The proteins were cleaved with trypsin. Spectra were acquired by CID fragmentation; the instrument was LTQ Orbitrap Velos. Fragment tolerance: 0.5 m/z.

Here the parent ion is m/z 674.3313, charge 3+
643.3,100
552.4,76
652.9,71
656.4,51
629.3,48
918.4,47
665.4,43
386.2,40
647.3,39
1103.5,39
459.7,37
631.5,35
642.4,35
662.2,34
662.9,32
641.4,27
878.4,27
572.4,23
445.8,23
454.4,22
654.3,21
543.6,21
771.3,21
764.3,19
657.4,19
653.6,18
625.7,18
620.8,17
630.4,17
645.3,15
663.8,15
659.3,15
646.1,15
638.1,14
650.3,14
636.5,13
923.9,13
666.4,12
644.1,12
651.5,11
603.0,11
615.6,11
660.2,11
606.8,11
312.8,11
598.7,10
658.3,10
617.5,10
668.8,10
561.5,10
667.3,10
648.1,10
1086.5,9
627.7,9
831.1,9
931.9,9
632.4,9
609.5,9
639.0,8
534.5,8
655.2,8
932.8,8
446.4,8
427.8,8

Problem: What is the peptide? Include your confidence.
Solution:
  (+229.16)-SHLGM(+15.99)FPQNSTSEANR, almost certain, 99%

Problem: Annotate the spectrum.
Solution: 312.8 b4^2, 386.2 b5^2, 454.4 b2, 459.7 b6^2, 552.4 y10^2, 572.4 b8^2, 625.7 y11^2, 629.3 b9^2, 659.3 y6-18, 764.3 y7, 771.3 b5, 878.4 y8, 918.4 b6, 923.9 b15^2, 1103.5 y10

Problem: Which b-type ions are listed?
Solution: b2, b4, b5, b6, b8, b9 and b15.

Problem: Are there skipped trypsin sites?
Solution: Missed cleavages: none.

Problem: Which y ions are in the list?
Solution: y7, y8, y10 and y11.

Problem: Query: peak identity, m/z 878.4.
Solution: m/z 878.4 is y8: the last 8 residues (NSTSEANR), charge 1+.